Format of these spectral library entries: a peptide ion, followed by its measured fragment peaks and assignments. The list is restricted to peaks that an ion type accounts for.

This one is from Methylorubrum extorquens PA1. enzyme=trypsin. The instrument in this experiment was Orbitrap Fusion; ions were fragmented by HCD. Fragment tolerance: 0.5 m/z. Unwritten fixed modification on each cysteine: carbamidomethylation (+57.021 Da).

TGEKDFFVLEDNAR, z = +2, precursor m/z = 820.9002
(175.2, 77) <y(1)>;(288.2, 62) <b(3)>;(360.3, 90) <y(3)>;(475.3, 86) <y(4)>;(604.5, 58) <y(5)>
(677.5, 100) <y(11)++>;(717.5, 94) <y(6)>;(816.6, 81) <y(7)>;(963.5, 98) <y(8)>;(1225.7, 76) <y(10)>
Confidence: secure, 99%

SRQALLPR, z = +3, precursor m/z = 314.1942
(175.1, 93) <y(1)>;(227.2, 16) <b(2)-NH3>;(244.2, 23) <b(2)>;(255.1, 29) <y(2)-NH3>;(272.1, 100) <y(2)>
(344.2, 8) <a(3)>;(372.2, 42) <b(3)>;(385.2, 35) <y(3)>;(386.2, 12) <y(3) iso1>;(443.3, 69) <b(4)>
(444.3, 9) <b(4) iso1>;(556.3, 24) <b(5)>
Confidence: secure, 99%

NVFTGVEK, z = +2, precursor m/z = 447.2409
(120.2, 9) <imm F>;(129.1, 30) <y(1)-H2O>;(147.2, 12) <y(1)>;(186.1, 100) <a(2)>;(214.1, 21) <b(2)>
(258.1, 13) <y(2)-H2O or y(5)-H2O++>;(276.2, 20) <y(2)>;(375.3, 6) <y(3)>;(432.3, 15) <y(4)>;(533.4, 19) <y(5)>
(534.3, 7) <y(5) iso1>;(662.4, 8) <y(6)-H2O>;(680.5, 55) <y(6)>;(681.5, 15) <y(6) iso1>
Confidence: secure, 99%